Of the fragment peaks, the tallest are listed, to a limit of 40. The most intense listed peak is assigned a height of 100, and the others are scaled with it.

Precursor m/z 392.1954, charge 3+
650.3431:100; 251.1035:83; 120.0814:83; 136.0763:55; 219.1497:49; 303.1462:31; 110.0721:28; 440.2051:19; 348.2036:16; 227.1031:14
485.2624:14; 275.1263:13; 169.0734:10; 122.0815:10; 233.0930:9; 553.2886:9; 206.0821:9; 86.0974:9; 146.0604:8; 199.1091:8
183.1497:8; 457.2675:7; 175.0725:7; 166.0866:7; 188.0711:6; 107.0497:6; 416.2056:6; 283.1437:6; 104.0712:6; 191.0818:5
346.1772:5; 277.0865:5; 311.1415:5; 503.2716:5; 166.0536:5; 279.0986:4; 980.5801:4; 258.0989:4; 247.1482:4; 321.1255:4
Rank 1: DYFVPLHHF
ID confidence: near certain, 99%
Next best: none close
Mods: none; Monoisotopic mass: 1173.5607 Da; Share of listed intensity explained: 70%; Bonds covered: 6 of 8; Protein match: Beta-parvin (PARVB, Q9HBI1); Location: 297-305; Taxon: Homo sapiens
Fragment annotation: 166.0866 [y1], 303.1462 [y2], 440.2051 [y3], 553.2886 [y4], 650.3431 [y5], 279.0986 [b2], 251.1035 [a2], 275.1263 [internal-HH], 283.1437 [internal-YF-CO], 311.1415 [internal-YF], 348.2036 [internal-PLH], 485.2624 [internal-PLHH], 86.0974 [immonium L/I], 110.0721 [immonium H], 120.0814 [immonium F], 136.0763 [immonium Y]

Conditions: The sample is from Homo sapiens. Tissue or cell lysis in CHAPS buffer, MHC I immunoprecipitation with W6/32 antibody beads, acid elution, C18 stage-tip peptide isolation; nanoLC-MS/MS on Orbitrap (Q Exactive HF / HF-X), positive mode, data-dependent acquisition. The sample: extract: MHC class I immunoprecipitated peptides. These are peptides measured without any protease digest.